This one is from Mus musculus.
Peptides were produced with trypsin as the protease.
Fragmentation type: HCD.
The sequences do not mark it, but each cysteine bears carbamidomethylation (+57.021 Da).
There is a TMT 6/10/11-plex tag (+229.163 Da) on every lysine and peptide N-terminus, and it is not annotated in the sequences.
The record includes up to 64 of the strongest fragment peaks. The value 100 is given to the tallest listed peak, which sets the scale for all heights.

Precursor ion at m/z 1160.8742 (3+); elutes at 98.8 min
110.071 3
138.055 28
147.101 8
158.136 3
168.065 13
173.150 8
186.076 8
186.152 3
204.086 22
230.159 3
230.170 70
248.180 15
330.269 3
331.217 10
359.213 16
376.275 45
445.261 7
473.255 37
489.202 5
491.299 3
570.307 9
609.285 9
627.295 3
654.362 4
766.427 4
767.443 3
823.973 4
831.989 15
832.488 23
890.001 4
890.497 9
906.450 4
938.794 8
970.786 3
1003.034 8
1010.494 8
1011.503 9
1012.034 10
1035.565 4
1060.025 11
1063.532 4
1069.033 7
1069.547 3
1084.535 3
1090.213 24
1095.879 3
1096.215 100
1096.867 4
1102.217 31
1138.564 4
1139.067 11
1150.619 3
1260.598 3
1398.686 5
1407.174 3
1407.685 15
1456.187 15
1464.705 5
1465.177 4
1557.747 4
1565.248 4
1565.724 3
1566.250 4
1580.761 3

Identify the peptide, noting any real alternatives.
- ENPPVEDS[Phospho]S[Phospho]DEDDKRNPGNLYDK (confidence 99%)

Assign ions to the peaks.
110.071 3 unknown
138.055 28 unknown
147.101 8 unknown
158.136 3 unknown
168.065 13 unknown
173.150 8 unknown
186.076 8 unknown
186.152 3 unknown
204.086 22 unknown
230.159 3 unknown
230.170 70 intact tag
248.180 15 unknown
330.269 3 unknown
331.217 10 a1
359.213 16 b1
376.275 45 y1
445.261 7 a2
473.255 37 b2
489.202 5 unknown
491.299 3 y2
570.307 9 b3
609.285 9 unknown
627.295 3 unknown
654.362 4 y3
766.427 4 b5
767.443 3 y4
823.973 4 unknown
831.989 15 y10^2
832.488 23 y10^2 iso1
890.001 4 unknown
890.497 9 unknown
906.450 4 unknown
938.794 8 unknown
970.786 3 unknown
1003.034 8 y13-17^2
1010.494 8 b7
1011.503 9 b7 iso1
1012.034 10 unknown
1035.565 4 y7
1060.025 11 y14-18^2
1063.532 4 unknown
1069.033 7 y14^2
1069.547 3 unknown
1084.535 3 unknown
1090.213 24 unknown
1095.879 3 unknown
1096.215 100 unknown
1096.867 4 unknown
1102.217 31 unknown
1138.564 4 unknown
1139.067 11 unknown
1150.619 3 unknown
1260.598 3 unknown
1398.686 5 unknown
1407.174 3 unknown
1407.685 15 unknown
1456.187 15 unknown
1464.705 5 unknown
1465.177 4 unknown
1557.747 4 unknown
1565.248 4 unknown
1565.724 3 unknown
1566.250 4 unknown
1580.761 3 unknown

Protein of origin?
Dolichyl-diphosphooligosaccharide--protein glycosyltransferase subunit STT3B (Stt3b, Q3TDQ1), residues 488 to 510.

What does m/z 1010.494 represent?
The annotation at m/z 1010.494 is b7, which stands for the first 7 residues (ENPPVED), charge 1+.

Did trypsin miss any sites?
No cut occurred after K14 and R15, so the count is 2.

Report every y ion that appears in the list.
y1, y2, y3, y4, y7, y10 and y14.